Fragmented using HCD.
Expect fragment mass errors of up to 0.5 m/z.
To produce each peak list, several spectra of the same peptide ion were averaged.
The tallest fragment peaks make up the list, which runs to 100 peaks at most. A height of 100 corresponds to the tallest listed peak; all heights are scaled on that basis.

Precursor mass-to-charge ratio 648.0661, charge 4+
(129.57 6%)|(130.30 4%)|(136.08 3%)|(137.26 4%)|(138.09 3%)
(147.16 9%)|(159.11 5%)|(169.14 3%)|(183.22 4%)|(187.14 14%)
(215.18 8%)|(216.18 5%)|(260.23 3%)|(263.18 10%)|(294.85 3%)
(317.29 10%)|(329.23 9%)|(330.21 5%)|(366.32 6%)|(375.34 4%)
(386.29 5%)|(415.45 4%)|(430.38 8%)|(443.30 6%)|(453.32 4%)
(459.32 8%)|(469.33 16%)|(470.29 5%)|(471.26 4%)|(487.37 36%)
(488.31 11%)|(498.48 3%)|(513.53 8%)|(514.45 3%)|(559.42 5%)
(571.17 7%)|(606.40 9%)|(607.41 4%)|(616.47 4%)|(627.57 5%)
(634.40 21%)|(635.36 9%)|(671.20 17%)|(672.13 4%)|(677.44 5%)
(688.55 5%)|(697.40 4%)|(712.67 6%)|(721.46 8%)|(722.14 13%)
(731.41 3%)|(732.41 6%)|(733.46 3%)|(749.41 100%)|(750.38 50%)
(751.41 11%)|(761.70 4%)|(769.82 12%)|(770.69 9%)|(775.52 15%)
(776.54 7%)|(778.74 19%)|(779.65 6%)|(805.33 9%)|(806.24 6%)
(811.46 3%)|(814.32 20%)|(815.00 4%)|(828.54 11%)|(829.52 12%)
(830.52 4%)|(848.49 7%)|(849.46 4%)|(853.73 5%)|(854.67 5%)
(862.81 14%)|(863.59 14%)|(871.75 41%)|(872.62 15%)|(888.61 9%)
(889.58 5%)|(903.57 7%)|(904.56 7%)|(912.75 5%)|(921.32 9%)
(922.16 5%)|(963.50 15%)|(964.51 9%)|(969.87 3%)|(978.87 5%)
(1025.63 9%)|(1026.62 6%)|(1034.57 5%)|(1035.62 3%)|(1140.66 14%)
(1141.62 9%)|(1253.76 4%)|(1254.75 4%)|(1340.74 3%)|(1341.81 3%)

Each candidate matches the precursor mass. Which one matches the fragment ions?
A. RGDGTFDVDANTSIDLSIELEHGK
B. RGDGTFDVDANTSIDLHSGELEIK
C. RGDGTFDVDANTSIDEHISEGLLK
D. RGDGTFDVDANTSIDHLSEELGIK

RGDGTFDVDANTSIDHLSEELGIK (D).

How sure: 0.99
Fragment assignments: 147.16 [y1], 260.23 [y2], 317.29 [y3], 430.38 [y4], 559.42 [y5], 688.55 [y6], 775.52 [y7], 888.61 [y8], 1025.63 [y9], 1140.66 [y10], 1253.76 [y11], 1340.74 [y12], 671.20 [y12²⁺], 778.74 [y14²⁺], 814.32 [y15²⁺], 871.75 [y16²⁺], 921.32 [y17²⁺], 329.23 [b3], 386.29 [b4], 487.37 [b5], 634.40 [b6], 749.41 [b7], 848.49 [b8], 963.50 [b9], 1034.57 [b10], 469.33 [b5-H2O], 731.41 [b7-H2O], 732.41 [b7-NH3], 459.32 [a5], 606.40 [a6], 488.31 [b5 M+1], 635.36 [b6 M+1], 733.46 [b7-NH3 M+1], 750.38 [b7 M+1], 776.54 [y7 M+1], 849.46 [b8 M+1], 889.58 [y8 M+1], 964.51 [b9 M+1], 1026.62 [y9 M+1], 1035.62 [b10 M+1], 1141.62 [y10 M+1], 1254.75 [y11 M+1], 1341.81 [y12 M+1]